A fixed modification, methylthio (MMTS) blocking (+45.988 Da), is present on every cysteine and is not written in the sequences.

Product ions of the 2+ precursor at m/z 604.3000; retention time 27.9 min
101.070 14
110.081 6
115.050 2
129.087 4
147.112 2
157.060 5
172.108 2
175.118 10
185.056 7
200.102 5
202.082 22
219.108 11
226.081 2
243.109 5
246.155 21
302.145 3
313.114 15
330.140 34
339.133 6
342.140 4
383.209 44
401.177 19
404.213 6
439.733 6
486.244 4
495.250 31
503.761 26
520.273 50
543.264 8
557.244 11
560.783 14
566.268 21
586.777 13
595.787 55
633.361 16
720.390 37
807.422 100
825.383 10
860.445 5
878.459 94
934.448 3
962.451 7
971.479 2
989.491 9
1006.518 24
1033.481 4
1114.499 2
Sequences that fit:
1. SNQASSIHHAR (prob. 99%)
Error: +0.1 ppm; Matched intensity: 82%; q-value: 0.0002; Order not fixed by the main ion series: none
Annotation:
101.070 14 imm(Q)
110.081 6 none
115.050 2 none
129.087 4 none
147.112 2 none
157.060 5 none
172.108 2 internal QA-28
175.118 10 y1
185.056 7 b2-17
200.102 5 internal QA
202.082 22 b2
219.108 11 none
226.081 2 none
243.109 5 internal NQ
246.155 21 y2
302.145 3 a3
313.114 15 b3-17
330.140 34 b3
339.133 6 none
342.140 4 none
383.209 44 none
401.177 19 b4
404.213 6 y7^2
439.733 6 y8^2
486.244 4 none
495.250 31 y9-17^2
503.761 26 y9^2
520.273 50 y4
543.264 8 none
557.244 11 none
560.783 14 y10^2
566.268 21 none
586.777 13 none
595.787 55 precursor-17^2
633.361 16 y5
720.390 37 y6
807.422 100 y7
825.383 10 b8
860.445 5 y8-18
878.459 94 y8
934.448 3 a9
962.451 7 b9
971.479 2 none
989.491 9 y9-17
1006.518 24 y9
1033.481 4 b10
1114.499 2 none

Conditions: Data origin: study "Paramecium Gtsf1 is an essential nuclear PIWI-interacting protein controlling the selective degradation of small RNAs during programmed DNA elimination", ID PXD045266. Sampled organism(s): Paramecium triaurelia. Sample details: strain: 51; material: whole cells; time: about 1.5 h before onset of autogamy; extract: anti-FLAG immunoprecipitation. Protein digestion was performed with trypsin. Instrument of acquisition: LTQ Orbitrap Elite.